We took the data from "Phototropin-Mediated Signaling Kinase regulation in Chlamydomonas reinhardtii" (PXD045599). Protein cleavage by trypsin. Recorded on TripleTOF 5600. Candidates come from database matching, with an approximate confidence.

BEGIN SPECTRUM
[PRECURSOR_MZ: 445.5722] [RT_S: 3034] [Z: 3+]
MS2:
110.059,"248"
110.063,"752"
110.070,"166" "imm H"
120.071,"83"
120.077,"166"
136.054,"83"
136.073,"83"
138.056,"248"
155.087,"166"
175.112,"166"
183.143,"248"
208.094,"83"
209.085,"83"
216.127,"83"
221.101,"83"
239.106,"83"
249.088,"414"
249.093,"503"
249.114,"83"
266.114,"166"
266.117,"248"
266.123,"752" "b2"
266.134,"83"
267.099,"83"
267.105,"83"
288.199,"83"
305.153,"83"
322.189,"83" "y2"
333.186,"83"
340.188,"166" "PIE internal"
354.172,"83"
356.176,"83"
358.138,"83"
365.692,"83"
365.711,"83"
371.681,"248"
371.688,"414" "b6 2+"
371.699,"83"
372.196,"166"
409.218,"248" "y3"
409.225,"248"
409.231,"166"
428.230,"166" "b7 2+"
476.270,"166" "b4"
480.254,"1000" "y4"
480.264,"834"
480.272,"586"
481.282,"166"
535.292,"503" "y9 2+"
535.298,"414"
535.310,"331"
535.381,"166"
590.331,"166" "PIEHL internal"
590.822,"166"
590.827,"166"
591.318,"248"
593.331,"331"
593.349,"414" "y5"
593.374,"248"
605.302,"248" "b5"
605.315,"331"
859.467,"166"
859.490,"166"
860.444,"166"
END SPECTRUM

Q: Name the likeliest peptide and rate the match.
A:
  HQPIEHLASFR | almost certain

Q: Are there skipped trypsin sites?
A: Missed sites: 0.

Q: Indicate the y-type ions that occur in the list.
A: y2, y3, y4, y5 and y9.

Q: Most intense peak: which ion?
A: For m/z 480.254, the assignment is y4: the last 4 residues (ASFR), charge 1+.